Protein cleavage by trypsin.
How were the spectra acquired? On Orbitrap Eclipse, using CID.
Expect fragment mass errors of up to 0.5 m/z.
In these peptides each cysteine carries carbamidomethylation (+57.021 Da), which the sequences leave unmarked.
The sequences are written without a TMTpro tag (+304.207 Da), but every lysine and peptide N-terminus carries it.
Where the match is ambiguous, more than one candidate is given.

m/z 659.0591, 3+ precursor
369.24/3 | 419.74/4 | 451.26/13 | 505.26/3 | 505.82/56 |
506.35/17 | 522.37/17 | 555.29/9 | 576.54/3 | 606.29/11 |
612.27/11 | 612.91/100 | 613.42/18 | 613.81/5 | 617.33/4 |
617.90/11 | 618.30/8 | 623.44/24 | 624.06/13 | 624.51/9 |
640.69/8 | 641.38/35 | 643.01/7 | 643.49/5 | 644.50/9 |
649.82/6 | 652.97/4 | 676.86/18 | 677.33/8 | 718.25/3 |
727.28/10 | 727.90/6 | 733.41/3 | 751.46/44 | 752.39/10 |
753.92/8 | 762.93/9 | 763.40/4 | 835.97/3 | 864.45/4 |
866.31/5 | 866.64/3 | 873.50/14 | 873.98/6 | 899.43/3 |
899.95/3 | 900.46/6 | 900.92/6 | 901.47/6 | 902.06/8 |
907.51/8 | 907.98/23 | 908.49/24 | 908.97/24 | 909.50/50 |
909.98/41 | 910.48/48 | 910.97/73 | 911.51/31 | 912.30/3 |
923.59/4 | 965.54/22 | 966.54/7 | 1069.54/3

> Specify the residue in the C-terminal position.
Lysine, i.e. K.

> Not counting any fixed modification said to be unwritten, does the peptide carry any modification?
No modification to report.

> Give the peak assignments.
b1²⁺ at 369.24, b2²⁺ at 419.74, y1 at 451.26, b4²⁺ at 505.82, y2 at 522.37, b5²⁺ at 555.29, y3-NH3 at 606.29, b6²⁺ at 612.91, y3 at 623.44, b7²⁺ at 641.38, b8²⁺ at 676.86, b9²⁺ at 727.28, y5-H2O at 733.41, y5 at 751.46, y5 isotope at 752.39, b10²⁺ at 762.93, y7 at 965.54, y7 isotope at 966.54

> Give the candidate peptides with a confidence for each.
KTGDVDGATAK [0.99]

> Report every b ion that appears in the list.
b1, b2, b4, b5, b6, b7, b8, b9 and b10.

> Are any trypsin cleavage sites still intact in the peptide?
Yes: after K1 (1 in all).

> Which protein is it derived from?
VWFA domain-containing protein (KY5_2810, A0A291Q8F1), residues 380 to 390.

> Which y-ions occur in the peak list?
y1, y2, y3, y5 and y7.